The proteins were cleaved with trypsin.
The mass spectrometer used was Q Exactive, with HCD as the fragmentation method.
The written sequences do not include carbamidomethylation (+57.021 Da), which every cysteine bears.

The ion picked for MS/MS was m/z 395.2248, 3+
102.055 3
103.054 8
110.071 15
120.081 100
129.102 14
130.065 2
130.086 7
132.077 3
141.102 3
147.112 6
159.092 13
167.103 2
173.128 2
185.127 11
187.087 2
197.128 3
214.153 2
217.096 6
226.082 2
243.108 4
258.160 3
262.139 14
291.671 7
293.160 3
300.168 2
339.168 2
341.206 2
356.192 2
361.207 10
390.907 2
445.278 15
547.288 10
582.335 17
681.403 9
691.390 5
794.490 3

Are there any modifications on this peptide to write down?
Yes. Mods: a heavy SILAC label on R9.

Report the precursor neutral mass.
A neutral mass of 1182.653 Da follows from (m/z − 1.00728) × 3.

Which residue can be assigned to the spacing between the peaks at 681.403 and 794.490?
The step is 113.087; leucine or isoleucine (L/I) has residue mass 113.084 and matches it.

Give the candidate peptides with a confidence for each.
FNQLVHFLR[+10.0083] [confident]

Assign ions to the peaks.
110.071	imm H
120.081	imm F
185.127	y1
243.108	internal NQ
291.671	y4(2+)
341.206	y5(2+)
356.192	internal NQL
445.278	y3
582.335	y4
681.403	y5
794.490	y6